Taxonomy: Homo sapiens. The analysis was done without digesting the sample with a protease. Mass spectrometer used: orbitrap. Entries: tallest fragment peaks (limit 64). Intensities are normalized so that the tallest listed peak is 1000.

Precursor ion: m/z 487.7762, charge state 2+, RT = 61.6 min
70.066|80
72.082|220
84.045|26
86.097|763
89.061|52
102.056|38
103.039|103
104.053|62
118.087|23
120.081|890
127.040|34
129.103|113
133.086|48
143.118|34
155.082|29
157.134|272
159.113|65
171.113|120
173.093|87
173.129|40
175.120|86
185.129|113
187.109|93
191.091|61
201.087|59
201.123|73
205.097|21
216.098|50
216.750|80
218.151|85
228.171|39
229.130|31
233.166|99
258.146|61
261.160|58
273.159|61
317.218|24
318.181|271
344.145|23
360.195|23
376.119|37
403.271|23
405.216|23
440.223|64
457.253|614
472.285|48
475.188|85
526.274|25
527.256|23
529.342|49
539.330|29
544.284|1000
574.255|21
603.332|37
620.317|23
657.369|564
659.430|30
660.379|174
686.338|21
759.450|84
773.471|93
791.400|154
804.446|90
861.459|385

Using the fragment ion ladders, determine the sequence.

The neutral mass is 973.538 Da for the 2+ precursor at m/z 487.7762.

y ladder, read from the C-terminal end, beginning with water plus a proton (19.018):
y1 175.120: +156.102 = R
y? 457.253: +282.133 = a stretch of undetermined residues
y? 544.284: +87.031 = S
y? 657.369: +113.085 = L/I
y? 804.446: +147.077 = F
y? 861.459: +57.013 = G
From the last y ion to the whole peptide (MH+): 113.09 = L/I

b series, read from the N-terminus, starting from a proton (1.007):
b2 171.113: +170.106 = perhaps A + V, or G + L/I (order unknown)
b3 318.181: +147.068 = F

Putting the steps together: LGFLS[282.133]R. This is not a full sequence. Leu and Ile weigh the same, so both are written L.

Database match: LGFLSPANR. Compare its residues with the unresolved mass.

The gap of 282.133 is PAN, calculated 282.133.
The peptide's calculated mass is 973.535 Da.

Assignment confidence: 0.99
Peak annotations:
ion	m/z
Imm-P	70.066
Imm-L/I	86.097
Imm-F	120.081
a2	143.118
b2	171.113
LS-CO internal	173.129
y1	175.120
LS internal	201.123
GF internal	205.097
y4++	229.130
FL-CO internal	233.166
FL internal	261.160
b3	318.181
GFLS internal	405.216
y4-NH3	440.223
y4	457.253
y5-H2O	526.274
y5-NH3	527.256
y5	544.284
y6	657.369
y7	804.446
y8	861.459